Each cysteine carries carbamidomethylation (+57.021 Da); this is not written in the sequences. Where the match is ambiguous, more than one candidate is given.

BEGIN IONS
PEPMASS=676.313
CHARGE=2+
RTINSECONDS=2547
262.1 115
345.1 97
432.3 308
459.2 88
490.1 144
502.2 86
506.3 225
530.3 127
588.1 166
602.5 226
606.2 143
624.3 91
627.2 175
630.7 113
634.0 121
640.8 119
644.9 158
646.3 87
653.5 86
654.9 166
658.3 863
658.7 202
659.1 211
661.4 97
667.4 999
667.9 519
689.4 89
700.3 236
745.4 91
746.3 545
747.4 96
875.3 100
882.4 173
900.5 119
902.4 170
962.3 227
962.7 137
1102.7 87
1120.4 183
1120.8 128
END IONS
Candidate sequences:
1) ACGTSEGSGLGLSR	99%
PTMs: only the fixed ones
Formula: C52H90N18O22S
Intensity explained: 44%
Bonds covered: 9 of 13
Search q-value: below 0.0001
Protein match: PDZ domain-containing protein (AB1Y20_001530, A0AB34K8X7)
Protein's organism: Prymnesium parvum
Neutral mass: 1350.611 Da
Order not fixed by the main ion series: G3-T4, G9-L10, G11-L12, S13-R14
Fragment assignments:
- y2, 262.1
- y4, 432.3
- b5-H2O, 459.2
- b6-H2O, 588.1
- y6, 602.5
- b6, 606.2
- y13++, 640.8
- prec-H2O++, 667.4
- y7, 689.4
- y8, 746.3
- y8 13C, 747.4
- y9, 875.3
- b10-H2O, 902.4
- y10, 962.3
- y12, 1120.4

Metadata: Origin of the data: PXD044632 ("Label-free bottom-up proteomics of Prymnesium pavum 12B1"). Source organism: Prymnesium parvum. Experimental condition: strain: 12B1; material: lyophilized cell pellet; extract: tryptic peptides (urea/SDS lysate). Protein cleavage by trypsin. Spectra were acquired by CID fragmentation; the instrument was Orbitrap Fusion. MS2 resolution: low (0.5 m/z tolerance).